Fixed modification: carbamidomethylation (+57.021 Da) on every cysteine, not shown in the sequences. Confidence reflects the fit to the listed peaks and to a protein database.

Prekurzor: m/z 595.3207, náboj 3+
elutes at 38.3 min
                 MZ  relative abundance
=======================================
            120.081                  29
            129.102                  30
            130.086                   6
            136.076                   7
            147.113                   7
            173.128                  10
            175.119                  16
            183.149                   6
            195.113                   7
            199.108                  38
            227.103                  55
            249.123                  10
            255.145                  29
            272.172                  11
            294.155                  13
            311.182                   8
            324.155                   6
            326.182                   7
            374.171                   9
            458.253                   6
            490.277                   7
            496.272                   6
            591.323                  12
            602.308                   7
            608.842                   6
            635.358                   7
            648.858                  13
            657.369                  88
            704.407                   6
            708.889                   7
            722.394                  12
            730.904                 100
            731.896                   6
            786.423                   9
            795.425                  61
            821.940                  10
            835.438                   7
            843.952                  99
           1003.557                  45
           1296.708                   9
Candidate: PPEFPGRPTTLTFAPR (very high)
Molecular formula: C83H126N22O22 | Share of listed intensity explained: 85% | Bonds covered: 11 of 15 | Measured neutral mass: 1782.940 Da | Residues whose order the peaks leave open: G6-R7, P8-T10, F13-A14
Assignments:
730.904: y13²⁺
843.952: y15²⁺
657.369: y12²⁺
795.425: y14²⁺
227.103: int. PE
1003.557: y9
199.108: int. PT
120.081: immonium F
255.145: y2-NH3
175.119: y1
648.858: y12-NH3²⁺
591.323: y5
722.394: y13-NH3²⁺
272.172: y2
249.123: int. TF
1296.708: y12-NH3
374.171: int. PEF
786.423: y14-H2O²⁺
311.182: int. PGR
490.277: y4
835.438: y15-NH3²⁺
195.113: b2
326.182: y3-NH3
704.407: y6
608.842: y11²⁺
458.253: int. FPGR
324.155: b3

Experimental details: Sample details: run type: standard. Tandem mass spectra were obtained by HCD. Source: synthetic peptides.